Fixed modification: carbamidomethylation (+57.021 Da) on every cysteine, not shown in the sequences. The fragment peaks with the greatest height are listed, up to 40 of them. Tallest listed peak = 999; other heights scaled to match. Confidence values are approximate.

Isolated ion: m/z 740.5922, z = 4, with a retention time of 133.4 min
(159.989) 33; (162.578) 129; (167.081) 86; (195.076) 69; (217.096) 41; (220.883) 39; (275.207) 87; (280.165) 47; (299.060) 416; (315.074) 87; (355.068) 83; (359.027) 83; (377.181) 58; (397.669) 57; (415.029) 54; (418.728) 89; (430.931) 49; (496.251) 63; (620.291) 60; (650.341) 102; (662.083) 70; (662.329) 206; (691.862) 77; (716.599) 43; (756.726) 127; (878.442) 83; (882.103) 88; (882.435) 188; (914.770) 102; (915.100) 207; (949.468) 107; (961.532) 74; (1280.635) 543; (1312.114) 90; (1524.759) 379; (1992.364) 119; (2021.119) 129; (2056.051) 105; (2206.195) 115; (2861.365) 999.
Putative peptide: FS(ph)PLS(ph)PFEEIKPFPPHAGTCIGDKK
Certainty: good, 90%
Chemical formula: C130H197N31O42P2S | Calculated monoisotopic mass: 2958.3428 Da | Error: -1.1 ppm | Explained intensity: 29% | Bond coverage: 7 of 24 | Protein match: LOW QUALITY PROTEIN: microtubule-associated protein 1A-like (LOC113106275, A0A6P6PRR7) | Location: 1932-1956 | Order not fixed by the main ion series: F1-S2, P3-S5, P6-K11, P12-F13, P14-H16, G18-D23
Matched peaks: b2-H3PO4 217.096 | y2 275.207 | b2 315.074 | y20+++ 756.726 | y8 878.442 | y23+++ 882.435 | y9 949.468 | y12 1280.635 | y14 1524.759

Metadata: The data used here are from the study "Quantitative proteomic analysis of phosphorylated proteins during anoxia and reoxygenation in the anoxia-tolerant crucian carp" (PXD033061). The sample analysed here came from Carassius carassius. The sample: material: brain; extract: phosphopeptides (TiO2 enrichment). Proteins were cut into peptides with trypsin. The data come from Q Exactive.